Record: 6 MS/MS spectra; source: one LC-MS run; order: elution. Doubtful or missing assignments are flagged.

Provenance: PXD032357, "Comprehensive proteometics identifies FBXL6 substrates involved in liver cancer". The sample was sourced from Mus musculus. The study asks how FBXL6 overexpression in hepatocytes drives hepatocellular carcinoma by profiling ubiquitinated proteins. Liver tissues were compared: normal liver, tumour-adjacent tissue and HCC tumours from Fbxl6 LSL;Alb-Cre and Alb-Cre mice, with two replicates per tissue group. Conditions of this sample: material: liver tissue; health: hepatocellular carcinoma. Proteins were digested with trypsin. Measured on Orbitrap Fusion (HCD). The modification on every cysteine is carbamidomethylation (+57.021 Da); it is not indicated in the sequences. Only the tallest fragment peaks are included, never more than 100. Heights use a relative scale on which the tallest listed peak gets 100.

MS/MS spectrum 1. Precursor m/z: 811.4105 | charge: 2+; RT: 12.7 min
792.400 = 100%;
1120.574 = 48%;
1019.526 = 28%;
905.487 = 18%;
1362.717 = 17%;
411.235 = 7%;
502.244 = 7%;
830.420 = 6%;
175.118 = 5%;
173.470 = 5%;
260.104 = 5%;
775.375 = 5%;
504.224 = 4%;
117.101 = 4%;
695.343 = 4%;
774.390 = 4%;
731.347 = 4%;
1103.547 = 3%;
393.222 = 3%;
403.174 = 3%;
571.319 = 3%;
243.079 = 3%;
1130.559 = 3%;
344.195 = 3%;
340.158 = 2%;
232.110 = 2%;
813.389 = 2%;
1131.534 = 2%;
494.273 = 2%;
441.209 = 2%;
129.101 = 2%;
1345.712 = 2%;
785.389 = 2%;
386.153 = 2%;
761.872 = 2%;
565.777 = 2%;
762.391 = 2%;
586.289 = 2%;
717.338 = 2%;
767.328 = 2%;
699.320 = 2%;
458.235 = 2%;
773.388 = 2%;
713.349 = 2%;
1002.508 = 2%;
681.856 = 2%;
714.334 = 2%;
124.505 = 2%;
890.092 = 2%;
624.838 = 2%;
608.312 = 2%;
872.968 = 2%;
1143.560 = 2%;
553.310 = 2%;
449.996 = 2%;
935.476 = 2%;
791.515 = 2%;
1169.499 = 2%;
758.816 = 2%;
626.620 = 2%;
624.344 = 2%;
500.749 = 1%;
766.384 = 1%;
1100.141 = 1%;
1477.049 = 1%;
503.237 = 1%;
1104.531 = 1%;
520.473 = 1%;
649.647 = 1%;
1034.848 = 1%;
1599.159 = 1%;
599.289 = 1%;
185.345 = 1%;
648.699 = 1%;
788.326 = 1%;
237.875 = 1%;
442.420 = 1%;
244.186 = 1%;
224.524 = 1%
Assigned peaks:
m/z 175.118: y1
m/z 232.110: a2
m/z 260.104: b2
m/z 344.195: internal K[+114.0429]T
m/z 393.222: y3
m/z 403.174: internal CK[+114.0429]
m/z 458.235: internal K[+114.0429]TN
m/z 494.273: y4
m/z 502.244: b3
m/z 504.224: internal CK[+114.0429]T
m/z 571.319: internal K[+114.0429]TNL
m/z 608.312: y5
m/z 681.856: y11(2+)
m/z 695.343: y6
m/z 699.320: b5-H2O
m/z 717.338: b5
m/z 761.872: y12(2+)
m/z 774.390: y7-H2O
m/z 775.375: y7-NH3
m/z 792.400: y7
m/z 813.389: b6-NH3
m/z 830.420: b6
m/z 905.487: y8
m/z 1002.508: y9-NH3
m/z 1019.526: y9
m/z 1103.547: y10-NH3
m/z 1120.574: y10
m/z 1345.712: y11-NH3
m/z 1362.717: y11
Proposed peptide: VCK[+114.0429]TNLPSNTAFR 99%
Modifications: a diglycine remnant of ubiquitin on K3; Protein match: Aldehyde oxidase 3 (Aox3, G3X982); Protein positions: 905-917; Taxon: Mus musculus; Precursor neutral mass: 1620.806 Da

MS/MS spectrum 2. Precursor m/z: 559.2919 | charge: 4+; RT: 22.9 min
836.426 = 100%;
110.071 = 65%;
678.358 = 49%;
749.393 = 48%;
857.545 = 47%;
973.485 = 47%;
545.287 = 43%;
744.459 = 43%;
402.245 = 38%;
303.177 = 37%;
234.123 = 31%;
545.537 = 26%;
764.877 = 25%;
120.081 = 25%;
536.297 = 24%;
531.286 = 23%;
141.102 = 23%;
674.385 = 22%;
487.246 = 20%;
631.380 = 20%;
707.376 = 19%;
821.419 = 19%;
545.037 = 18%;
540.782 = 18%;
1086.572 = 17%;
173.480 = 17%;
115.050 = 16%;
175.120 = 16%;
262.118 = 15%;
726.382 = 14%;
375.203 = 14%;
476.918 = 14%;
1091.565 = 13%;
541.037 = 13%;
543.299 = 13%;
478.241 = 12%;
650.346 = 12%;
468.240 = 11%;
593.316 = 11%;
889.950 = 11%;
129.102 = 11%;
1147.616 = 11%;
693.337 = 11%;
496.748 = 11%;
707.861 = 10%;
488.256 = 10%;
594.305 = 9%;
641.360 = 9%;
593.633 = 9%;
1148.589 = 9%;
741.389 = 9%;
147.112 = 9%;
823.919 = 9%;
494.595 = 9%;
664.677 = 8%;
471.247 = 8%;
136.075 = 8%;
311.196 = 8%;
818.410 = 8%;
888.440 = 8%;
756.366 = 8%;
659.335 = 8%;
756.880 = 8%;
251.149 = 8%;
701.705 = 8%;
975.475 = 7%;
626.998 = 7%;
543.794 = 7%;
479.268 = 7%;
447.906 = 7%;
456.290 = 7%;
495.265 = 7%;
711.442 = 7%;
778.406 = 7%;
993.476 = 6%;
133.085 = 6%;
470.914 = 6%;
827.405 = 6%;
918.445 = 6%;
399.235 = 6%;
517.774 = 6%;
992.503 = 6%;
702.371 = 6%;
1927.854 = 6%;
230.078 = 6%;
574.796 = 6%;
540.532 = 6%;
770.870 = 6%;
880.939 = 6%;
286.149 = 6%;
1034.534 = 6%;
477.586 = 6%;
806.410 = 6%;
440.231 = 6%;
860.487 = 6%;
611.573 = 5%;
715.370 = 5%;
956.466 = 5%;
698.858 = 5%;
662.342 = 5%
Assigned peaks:
m/z 110.071: immonium H
m/z 120.081: immonium F
m/z 175.120: y1
m/z 230.078: internal ND
m/z 251.149: internal HI
m/z 286.149: y3-NH3
m/z 303.177: y3
m/z 375.203: y7(2+)
m/z 402.245: y4
m/z 468.240: b7(2+)
m/z 478.241: y9-H2O(2+)
m/z 487.246: y9(2+)
m/z 531.286: y5
m/z 543.794: y10(2+)
m/z 574.796: b9(2+)
m/z 593.316: b4
m/z 593.633: y16(3+)
m/z 650.346: y12(2+)
m/z 664.677: y18(3+)
m/z 678.358: y6
m/z 698.858: y13-H2O(2+)
m/z 707.861: y13(2+)
m/z 749.393: y7
m/z 756.366: y14-NH3(2+)
m/z 764.877: y14(2+)
m/z 818.410: y8-H2O
m/z 821.419: y15(2+)
m/z 836.426: y8
m/z 880.939: y16-H2O(2+)
m/z 889.950: y16(2+)
m/z 918.445: b7-NH3
m/z 956.466: y9-NH3
m/z 973.485: y9
m/z 1086.572: y10
m/z 1148.589: b9
Proposed peptide: K[+114.0429]NVHINDNVLHSAFEVGAR 99%
Modifications: a diglycine remnant of ubiquitin on K1; Protein match: GDP-L-fucose synthase (Gfus, P23591); Protein positions: 89-107; Taxon: Mus musculus; Precursor neutral mass: 2233.138 Da

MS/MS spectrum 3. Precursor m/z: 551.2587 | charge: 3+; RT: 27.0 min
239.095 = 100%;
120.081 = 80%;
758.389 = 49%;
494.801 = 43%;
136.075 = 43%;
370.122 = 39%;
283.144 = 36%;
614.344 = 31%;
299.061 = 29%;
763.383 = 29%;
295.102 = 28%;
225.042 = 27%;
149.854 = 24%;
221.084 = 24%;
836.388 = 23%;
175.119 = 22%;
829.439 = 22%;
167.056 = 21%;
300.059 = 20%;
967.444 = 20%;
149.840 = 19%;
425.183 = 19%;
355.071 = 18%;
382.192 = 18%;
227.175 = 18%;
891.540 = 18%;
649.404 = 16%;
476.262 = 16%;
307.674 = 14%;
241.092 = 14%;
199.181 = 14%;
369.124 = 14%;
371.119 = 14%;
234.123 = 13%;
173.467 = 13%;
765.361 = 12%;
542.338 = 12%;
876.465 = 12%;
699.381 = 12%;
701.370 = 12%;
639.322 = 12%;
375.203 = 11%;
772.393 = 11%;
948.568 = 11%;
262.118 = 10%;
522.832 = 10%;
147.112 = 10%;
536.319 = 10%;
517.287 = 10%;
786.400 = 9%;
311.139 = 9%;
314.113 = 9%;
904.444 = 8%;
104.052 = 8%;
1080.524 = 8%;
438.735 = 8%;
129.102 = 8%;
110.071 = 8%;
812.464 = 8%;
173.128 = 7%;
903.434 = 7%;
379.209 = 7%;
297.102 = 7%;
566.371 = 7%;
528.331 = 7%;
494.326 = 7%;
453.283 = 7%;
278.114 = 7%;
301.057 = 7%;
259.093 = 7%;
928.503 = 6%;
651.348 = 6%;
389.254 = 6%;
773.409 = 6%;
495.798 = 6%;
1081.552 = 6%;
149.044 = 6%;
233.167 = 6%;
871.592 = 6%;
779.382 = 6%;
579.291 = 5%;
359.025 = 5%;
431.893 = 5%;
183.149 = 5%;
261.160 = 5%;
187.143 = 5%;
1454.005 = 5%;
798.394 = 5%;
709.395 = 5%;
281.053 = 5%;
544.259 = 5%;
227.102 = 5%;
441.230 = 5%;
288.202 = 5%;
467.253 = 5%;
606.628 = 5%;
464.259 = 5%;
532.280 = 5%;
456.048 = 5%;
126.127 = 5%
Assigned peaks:
m/z 104.052: immonium M
m/z 120.081: immonium F
m/z 129.102: y1-H2O
m/z 136.075: immonium Y
m/z 147.112: y1
m/z 283.144: a2
m/z 311.139: b2
m/z 389.254: y2
m/z 425.183: b3
m/z 765.361: y5
m/z 772.393: y6-CH4SO
m/z 836.388: y6
m/z 903.434: y7-CH4SO
m/z 967.444: y7
m/z 1080.524: y8
Proposed peptide: FYNFLMADNM[+15.9949]K[+114.0429]K 95%; FYNFLMADNM[+15.9949]KK[+114.0429] 5%
The site of the modification is ambiguous.
Modifications: oxidation on M10 and a diglycine remnant of ubiquitin on K11; Protein match: Monoacylglycerol lipase ABHD2 (Abhd2, Q9QXM0); Protein positions: 255-266; Taxon: Mus musculus; Precursor neutral mass: 1650.754 Da

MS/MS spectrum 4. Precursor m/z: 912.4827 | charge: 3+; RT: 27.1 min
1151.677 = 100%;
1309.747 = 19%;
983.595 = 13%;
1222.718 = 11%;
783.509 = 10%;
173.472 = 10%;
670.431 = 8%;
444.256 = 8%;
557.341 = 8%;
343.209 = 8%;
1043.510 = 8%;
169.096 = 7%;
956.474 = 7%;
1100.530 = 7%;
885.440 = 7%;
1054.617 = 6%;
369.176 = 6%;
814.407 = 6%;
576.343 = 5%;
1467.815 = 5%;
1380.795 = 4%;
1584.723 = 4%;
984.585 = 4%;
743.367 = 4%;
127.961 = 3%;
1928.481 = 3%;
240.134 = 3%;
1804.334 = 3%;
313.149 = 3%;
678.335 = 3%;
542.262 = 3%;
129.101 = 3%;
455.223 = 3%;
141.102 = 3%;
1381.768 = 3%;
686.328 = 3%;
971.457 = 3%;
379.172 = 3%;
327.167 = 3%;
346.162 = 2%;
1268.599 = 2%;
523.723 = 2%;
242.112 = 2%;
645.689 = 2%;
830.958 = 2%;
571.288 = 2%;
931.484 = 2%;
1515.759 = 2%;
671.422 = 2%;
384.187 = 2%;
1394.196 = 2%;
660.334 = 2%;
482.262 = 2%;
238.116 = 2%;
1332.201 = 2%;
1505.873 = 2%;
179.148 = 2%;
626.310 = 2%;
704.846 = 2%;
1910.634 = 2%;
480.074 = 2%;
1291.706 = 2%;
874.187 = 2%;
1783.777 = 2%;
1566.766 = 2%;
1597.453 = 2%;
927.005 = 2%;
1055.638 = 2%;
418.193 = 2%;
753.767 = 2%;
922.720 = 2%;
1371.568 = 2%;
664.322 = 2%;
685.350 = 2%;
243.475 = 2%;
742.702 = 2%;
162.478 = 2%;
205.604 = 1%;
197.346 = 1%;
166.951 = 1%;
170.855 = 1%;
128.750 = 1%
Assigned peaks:
m/z 141.102: internal PA-CO
m/z 169.096: internal PA
m/z 240.134: internal APA
m/z 242.112: b5-H2O(2+)
m/z 313.149: internal ASGP
m/z 327.167: internal PASA
m/z 343.209: y3
m/z 369.176: b4-NH3
m/z 444.256: y4
m/z 482.262: internal PAAEI
m/z 542.262: b11-NH3(2+)
m/z 557.341: y5
m/z 576.343: y11(2+)
m/z 670.431: y6
m/z 678.335: b14(2+)
m/z 704.846: b15-H2O(2+)
m/z 743.367: b6
m/z 783.509: y7
m/z 814.407: b7
m/z 885.440: b8
m/z 956.474: b9
m/z 983.595: y9
m/z 1043.510: b10
m/z 1054.617: y10
m/z 1100.530: b11
m/z 1151.677: y11
m/z 1222.718: y12
m/z 1309.747: y13
m/z 1380.795: y14
m/z 1467.815: y15
Proposed peptide: ADKADK[+114.0429]AAASGPASASAPAAEILLTPAR 75%; ADK[+114.0429]ADKAAASGPASASAPAAEILLTPAR 20%
The site of the modification is ambiguous.
Protein match: Integral membrane protein 2C (Itm2c, Q91VK4); Protein positions: 15-42; Taxon: Mus musculus; Precursor neutral mass: 2734.426 Da

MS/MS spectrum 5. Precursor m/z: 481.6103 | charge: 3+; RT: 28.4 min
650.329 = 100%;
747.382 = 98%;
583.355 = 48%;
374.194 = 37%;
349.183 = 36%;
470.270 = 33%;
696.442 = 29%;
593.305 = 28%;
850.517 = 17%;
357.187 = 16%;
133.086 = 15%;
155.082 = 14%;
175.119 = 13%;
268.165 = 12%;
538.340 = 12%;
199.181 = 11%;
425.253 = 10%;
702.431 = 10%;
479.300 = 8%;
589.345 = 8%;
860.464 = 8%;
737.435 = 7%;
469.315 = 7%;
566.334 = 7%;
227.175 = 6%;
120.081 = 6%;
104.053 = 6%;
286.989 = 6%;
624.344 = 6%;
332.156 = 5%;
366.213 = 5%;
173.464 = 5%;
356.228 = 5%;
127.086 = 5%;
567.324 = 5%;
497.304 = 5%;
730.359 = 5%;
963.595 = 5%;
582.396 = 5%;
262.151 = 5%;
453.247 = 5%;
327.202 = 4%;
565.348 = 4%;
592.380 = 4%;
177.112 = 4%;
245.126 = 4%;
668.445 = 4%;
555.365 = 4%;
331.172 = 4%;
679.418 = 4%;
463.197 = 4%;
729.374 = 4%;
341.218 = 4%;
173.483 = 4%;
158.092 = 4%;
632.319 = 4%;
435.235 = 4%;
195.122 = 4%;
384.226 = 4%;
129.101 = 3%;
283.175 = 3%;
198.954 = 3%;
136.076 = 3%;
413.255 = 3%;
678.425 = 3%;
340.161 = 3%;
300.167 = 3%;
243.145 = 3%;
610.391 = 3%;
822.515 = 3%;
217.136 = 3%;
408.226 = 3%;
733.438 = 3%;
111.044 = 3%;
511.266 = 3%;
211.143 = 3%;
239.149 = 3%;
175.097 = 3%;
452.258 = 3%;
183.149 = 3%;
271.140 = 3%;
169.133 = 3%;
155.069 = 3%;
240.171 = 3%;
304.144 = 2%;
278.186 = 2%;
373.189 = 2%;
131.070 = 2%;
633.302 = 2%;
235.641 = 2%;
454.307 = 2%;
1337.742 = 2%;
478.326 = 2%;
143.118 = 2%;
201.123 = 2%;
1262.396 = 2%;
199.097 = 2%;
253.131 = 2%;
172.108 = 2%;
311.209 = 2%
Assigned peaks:
m/z 104.053: immonium M
m/z 127.086: internal PG-CO
m/z 155.082: internal PG
m/z 158.092: y1-NH3
m/z 175.097: y3(2+)
m/z 175.119: y1
m/z 183.149: internal LP-CO
m/z 199.181: internal LI-CO
m/z 211.143: internal LP
m/z 227.175: internal LI
m/z 235.641: b3(2+)
m/z 245.126: y2-NH3
m/z 262.151: y2
m/z 268.165: internal LPG
m/z 283.175: b4-H2O(2+)
m/z 331.172: y3-H2O
m/z 332.156: y3-NH3
m/z 340.161: b2-NH3
m/z 349.183: y3
m/z 356.228: internal K[+114.0429]L
m/z 357.187: b2
m/z 374.194: y7(2+)
m/z 452.258: b3-H2O
m/z 453.247: b3-NH3
m/z 463.197: y4-NH3
m/z 469.315: internal K[+114.0429]LI
m/z 470.270: b3
m/z 555.365: a4
m/z 565.348: b4-H2O
m/z 566.334: b4-NH3
m/z 582.396: internal K[+114.0429]LIL
m/z 583.355: b4
m/z 593.305: y5
m/z 632.319: y6-H2O
m/z 633.302: y6-NH3
m/z 650.329: y6
m/z 668.445: a5
m/z 678.425: b5-H2O
m/z 679.418: b5-NH3
m/z 696.442: b5
m/z 729.374: y7-H2O
m/z 730.359: y7-NH3
m/z 747.382: y7
m/z 822.515: a7
m/z 850.517: b7
m/z 860.464: y8
m/z 963.595: b8
Proposed peptide: NK[+114.0429]LILPGLMSSR 99%
Modifications: a diglycine remnant of ubiquitin on K2; Protein match: Methanethiol oxidase (Selenbp2, A0A0R4J135); Protein positions: 92-103; Taxon: Mus musculus; Precursor neutral mass: 1441.809 Da

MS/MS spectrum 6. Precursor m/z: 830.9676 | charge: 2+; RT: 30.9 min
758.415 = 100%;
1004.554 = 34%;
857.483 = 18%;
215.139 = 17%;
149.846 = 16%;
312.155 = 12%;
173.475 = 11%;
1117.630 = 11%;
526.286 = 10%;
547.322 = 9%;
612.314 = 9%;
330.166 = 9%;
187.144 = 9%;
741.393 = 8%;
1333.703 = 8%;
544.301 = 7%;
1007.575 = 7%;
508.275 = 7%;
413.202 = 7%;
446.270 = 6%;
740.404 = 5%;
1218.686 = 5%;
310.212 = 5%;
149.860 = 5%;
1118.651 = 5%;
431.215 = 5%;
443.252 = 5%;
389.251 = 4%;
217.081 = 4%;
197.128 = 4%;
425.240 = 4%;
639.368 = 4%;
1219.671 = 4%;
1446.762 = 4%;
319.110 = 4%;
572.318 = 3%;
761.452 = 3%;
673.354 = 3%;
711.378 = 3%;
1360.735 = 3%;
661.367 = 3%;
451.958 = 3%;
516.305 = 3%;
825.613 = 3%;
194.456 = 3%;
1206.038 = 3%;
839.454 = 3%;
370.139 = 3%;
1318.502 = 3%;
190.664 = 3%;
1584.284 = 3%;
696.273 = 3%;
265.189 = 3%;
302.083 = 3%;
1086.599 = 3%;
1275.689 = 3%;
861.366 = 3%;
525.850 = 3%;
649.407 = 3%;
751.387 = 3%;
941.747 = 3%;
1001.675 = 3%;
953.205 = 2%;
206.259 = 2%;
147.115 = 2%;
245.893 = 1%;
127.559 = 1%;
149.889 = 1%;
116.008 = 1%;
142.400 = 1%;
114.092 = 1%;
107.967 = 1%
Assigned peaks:
m/z 147.115: y1
m/z 187.144: a2
m/z 197.128: b2-H2O
m/z 215.139: b2
m/z 217.081: internal DT
m/z 310.212: b3-H2O
m/z 312.155: internal TLD-H2O
m/z 330.166: internal TLD
m/z 389.251: y2
m/z 425.240: b4-H2O
m/z 431.215: internal TLDT
m/z 443.252: b4
m/z 446.270: y3
m/z 516.305: a5
m/z 526.286: b5-H2O
m/z 544.301: b5
m/z 547.322: y4
m/z 612.314: internal PNTGK[+114.0429]
m/z 639.368: b6-H2O
m/z 661.367: y5
m/z 740.404: y6-H2O
m/z 741.393: y6-NH3
m/z 758.415: y6
m/z 857.483: y7
m/z 1004.554: y8
m/z 1117.630: y9
m/z 1218.686: y10
m/z 1333.703: y11
Proposed peptide: LTLDTIFVPNTGK[+114.0429]K 99%
Modifications: a diglycine remnant of ubiquitin on K13; Protein match: Non-selective voltage-gated ion channel VDAC3 (Vdac3, Q60931); Protein positions: 97-110; Taxon: Mus musculus; Precursor neutral mass: 1659.921 Da